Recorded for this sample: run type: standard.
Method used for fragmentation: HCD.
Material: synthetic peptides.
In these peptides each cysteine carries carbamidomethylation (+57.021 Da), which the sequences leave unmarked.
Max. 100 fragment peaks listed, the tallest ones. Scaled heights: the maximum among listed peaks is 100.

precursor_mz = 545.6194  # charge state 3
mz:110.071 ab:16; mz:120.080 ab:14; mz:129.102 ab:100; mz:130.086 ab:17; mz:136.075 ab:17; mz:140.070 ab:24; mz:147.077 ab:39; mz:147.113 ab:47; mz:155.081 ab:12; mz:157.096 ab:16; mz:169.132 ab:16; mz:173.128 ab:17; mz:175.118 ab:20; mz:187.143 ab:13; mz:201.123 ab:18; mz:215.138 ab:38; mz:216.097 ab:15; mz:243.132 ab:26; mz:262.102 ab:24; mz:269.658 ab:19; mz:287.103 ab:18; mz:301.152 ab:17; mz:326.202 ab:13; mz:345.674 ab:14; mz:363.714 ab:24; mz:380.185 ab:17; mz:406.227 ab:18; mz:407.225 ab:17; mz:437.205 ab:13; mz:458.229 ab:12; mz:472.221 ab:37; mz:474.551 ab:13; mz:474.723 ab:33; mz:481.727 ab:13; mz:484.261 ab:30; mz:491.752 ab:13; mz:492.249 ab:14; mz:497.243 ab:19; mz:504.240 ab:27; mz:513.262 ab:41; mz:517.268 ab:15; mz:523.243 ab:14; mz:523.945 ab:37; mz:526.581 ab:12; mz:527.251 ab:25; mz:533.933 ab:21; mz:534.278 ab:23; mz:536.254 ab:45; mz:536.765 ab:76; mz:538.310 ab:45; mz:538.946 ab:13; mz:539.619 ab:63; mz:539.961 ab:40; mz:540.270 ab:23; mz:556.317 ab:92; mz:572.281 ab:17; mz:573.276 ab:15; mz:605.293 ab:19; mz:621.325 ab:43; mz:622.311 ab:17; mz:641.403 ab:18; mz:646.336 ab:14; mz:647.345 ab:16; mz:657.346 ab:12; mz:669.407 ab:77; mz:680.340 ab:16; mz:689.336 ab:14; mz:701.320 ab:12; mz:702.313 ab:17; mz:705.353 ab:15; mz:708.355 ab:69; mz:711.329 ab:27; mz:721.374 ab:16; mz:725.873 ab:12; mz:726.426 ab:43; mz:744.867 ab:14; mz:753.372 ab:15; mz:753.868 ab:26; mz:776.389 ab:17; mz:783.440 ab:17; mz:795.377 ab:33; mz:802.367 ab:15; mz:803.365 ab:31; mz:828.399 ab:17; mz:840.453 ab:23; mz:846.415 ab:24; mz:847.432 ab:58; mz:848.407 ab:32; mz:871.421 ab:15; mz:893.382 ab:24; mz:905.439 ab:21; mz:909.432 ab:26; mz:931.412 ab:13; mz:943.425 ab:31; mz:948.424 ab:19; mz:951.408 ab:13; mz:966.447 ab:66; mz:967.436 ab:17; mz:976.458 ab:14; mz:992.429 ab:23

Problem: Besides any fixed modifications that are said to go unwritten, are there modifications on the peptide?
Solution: No, there is none to report.

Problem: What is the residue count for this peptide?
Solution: 17 residues long.

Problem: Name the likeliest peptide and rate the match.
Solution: RLQASLGGGSSSQGTTK - near certain

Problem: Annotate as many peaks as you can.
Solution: 129.102 -> y1-H2O+, 130.086 -> y1-NH3+, 147.113 -> y1+, 262.102 -> int(SSS), 269.658 -> b5-H2O++, 326.202 -> b6-H2O++, 345.674 -> y7-H2O++, 363.714 -> b7++, 406.227 -> y4+, 474.723 -> y11-H2O++, 517.268 -> y5-NH3+, 534.278 -> y5+, 538.310 -> b5-H2O+, 539.619 -> parent-H2O+++, 540.270 -> y12++, 556.317 -> b5+, 621.325 -> y6+, 641.403 -> a6+, 669.407 -> b6+, 708.355 -> y7+, 726.426 -> b7+, 744.867 -> b16++, 783.440 -> b8+, 795.377 -> y8+, 840.453 -> b9+, 909.432 -> y10+, 948.424 -> y11-H2O+, 966.447 -> y11+

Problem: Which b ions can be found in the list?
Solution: b5, b6, b7, b8, b9 and b16.